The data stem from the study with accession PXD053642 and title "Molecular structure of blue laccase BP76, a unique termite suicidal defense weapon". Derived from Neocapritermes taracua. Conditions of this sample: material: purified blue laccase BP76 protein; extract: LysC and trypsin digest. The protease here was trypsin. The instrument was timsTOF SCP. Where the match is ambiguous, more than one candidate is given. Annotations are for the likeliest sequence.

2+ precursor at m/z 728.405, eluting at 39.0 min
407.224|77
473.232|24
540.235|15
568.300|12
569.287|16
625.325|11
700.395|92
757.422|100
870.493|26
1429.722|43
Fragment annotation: y3 (407.224); y6 (700.395); y7 (757.422); y8 (870.493); b5 (473.232); b6-H2O (568.300); b6-NH3 (569.287)
Leading candidate: LSSGQLIGPPVPYK
Confidence: 0.90
Mods: none; Formula: C68H110N16O19; Monoisotopic mass: 1454.8133 Da; Explained intensity: 84%; Backbone bonds with an ion: 5 of 13; Precursor neutral mass: 1454.795 Da